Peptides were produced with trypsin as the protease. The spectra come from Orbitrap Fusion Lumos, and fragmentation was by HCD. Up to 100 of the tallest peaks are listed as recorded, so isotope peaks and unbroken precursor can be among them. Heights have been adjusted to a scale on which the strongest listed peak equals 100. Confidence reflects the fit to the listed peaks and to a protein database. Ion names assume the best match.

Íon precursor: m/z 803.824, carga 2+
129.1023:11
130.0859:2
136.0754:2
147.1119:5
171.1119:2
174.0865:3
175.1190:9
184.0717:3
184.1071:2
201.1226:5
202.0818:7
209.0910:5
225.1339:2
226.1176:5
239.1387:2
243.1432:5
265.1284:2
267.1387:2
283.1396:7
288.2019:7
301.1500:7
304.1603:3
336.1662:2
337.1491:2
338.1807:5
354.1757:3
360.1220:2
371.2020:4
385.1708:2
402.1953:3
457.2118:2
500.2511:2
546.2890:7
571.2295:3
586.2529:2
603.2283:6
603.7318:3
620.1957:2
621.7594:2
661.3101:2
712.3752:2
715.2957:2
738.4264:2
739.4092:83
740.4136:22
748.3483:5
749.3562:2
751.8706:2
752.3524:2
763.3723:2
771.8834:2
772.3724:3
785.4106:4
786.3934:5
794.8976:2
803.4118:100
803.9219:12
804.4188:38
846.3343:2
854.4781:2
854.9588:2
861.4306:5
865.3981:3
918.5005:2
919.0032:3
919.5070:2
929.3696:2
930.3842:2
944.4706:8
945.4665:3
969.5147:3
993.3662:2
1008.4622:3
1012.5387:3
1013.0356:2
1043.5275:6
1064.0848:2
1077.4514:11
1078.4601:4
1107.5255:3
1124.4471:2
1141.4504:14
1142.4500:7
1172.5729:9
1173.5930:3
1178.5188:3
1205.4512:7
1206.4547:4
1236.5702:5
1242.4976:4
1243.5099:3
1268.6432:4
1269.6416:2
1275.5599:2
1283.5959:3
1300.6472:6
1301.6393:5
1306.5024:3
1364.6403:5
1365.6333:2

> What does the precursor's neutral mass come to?
Taking the proton mass 1.00728 off the m/z and then multiplying by 2 gives 1605.633 Da.

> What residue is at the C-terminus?
Lysine (K)

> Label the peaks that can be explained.
y1-H2O at 129.1023, y1-NH3 at 130.0859, Imm-Y at 136.0754, y1 at 147.1119, a2 at 174.0865, b2-H2O at 184.0717, b2 at 202.0818, b3-H2O at 283.1396, b3 at 301.1500, b4-NH3 at 385.1708, b4 at 402.1953, y3 at 457.2118, y9-CH4SO++ at 571.2295, y4 at 586.2529, y9++ at 603.2283, y9++ M+1 at 603.7318, y5 at 715.2957, y6 at 846.3343, y7-CH4SO at 929.3696, y7 at 993.3662, y9-CH4SO at 1141.4504, y9-CH4SO M+1 at 1142.4500, y9 at 1205.4512, y9 M+1 at 1206.4547, y10-CH4SO at 1242.4976, y10-CH4SO M+1 at 1243.5099, y10 at 1306.5024

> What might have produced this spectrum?
NSVTPDM(ox)MEEM(ox)YK (confidence 95%) / NSVTPDMM(ox)EEM(ox)YK (confidence 5%)
Localization is not certain.
Further peaks fit a co-eluting peptide: NKQEVM(ox)ISDLEER/2 at m/z 803.89, with y1 at 175.1190, b2 at 243.1432, y2 at 304.1603, b3 at 371.2020, y4 at 546.2890, y5 at 661.3101, y6 at 748.3483, y7 at 861.4306, y8 at 1008.4622, y9 at 1107.5255, y10 at 1236.5702, y11 at 1364.6403